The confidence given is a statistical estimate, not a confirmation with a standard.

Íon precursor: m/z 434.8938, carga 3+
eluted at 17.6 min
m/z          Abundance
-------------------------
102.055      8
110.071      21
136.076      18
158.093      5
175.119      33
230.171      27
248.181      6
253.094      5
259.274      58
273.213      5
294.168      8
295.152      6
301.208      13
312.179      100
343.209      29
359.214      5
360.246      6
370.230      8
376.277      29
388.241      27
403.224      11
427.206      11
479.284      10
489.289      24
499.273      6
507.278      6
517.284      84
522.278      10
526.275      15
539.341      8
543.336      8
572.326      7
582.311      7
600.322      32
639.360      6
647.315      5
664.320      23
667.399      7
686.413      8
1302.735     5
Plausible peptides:
#1 [+229.1629]-ASEM[+15.9949]IVDHR - near certain
Modifications: a TMT 6/10/11-plex tag on the N-terminus and oxidation on M4
Precursor mass error: -0.4 ppm
Matched intensity: 67%
Bond coverage: 8 of 8
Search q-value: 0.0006
Source protein: UPF0358 protein YlaN (ylaN, O07638)
Residues: 2-10
Protein's organism: Bacillus subtilis
Neutral mass: 1301.660 Da
Stretches of unproven order: none
Peak annotations:
immonium E 102.055
immonium H 110.071
y(1)-NH3 158.093
y(1) 175.119
intact tag 230.171
int DH 253.094
a(1) 273.213
y(2)-H2O 294.168
y(2)-NH3 295.152
b(1) 301.208
y(2) 312.179
a(2) 360.246
b(2)-H2O 370.230
b(2) 388.241
y(3) 427.206
a(3) 489.289
b(3)-H2O 499.273
b(3) 517.284
y(4) 526.275
b(4)-CH4SO 600.322
y(5) 639.360
b(4) 664.320

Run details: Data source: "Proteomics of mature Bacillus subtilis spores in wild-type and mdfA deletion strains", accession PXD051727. Species of origin: Bacillus subtilis PY79. The digestion used trypsin. The instrument used was Orbitrap Fusion.